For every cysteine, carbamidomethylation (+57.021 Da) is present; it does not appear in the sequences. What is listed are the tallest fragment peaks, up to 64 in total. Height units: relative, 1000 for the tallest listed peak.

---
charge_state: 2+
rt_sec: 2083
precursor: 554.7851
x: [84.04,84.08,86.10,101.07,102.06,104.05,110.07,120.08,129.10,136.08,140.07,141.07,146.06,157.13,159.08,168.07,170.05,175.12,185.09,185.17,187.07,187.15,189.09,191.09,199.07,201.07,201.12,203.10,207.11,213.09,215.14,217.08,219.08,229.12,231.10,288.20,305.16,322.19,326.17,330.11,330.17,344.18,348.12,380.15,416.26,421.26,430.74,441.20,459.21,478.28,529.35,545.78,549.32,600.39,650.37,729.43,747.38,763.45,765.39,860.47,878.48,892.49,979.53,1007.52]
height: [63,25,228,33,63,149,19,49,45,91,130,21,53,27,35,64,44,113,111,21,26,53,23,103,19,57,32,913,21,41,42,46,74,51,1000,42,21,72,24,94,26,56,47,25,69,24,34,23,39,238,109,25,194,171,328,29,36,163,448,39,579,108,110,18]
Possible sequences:
1) TELDTAGVFR (almost certain, 99%)
Monoisotopic mass: 1107.5560 Da | Error: -0.4 ppm | Explained intensity: 69% | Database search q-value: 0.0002
Matched peaks: 231.10 (b2+), 203.10 (a2+), 878.48 (y8+), 765.39 (y7+), 650.37 (y6+), 478.28 (y4+), 86.10 (imm L/I), 549.32 (y5+), 175.12 (y1+), 322.19 (y2+), 102.06 (imm E), 84.04 (imm E-H2O), 344.18 (b3+), 229.12 (int LD), 120.08 (imm F), 217.08 (int DT), 213.09 (b2-H2O+), 459.21 (b4+), 860.47 (y8-H2O+), 747.38 (y7-H2O+), 430.74 (y8-H2O++), 201.12 (int LD-CO), 330.17 (int LDT), 545.78 (precursor-H2O++), 421.26 (y3+), 326.17 (b3-H2O+), 189.09 (int DT-CO), 441.20 (b4-H2O+), 305.16 (y2-NH3+), 199.07 (int DT-H2O), 1007.52 (y9+)

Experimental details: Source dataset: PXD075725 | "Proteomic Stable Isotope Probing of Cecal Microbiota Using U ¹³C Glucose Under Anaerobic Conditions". The sample: organism: mouse cecal microbiota; treatment: 100% U-13C glucose labelling; medium: deoxygenated M9 medium with 0.3 g/L sodium thioglycolate; setting: anaerobic incubation. Cleaved with trypsin. These are HCD spectra acquired on Orbitrap Fusion Lumos.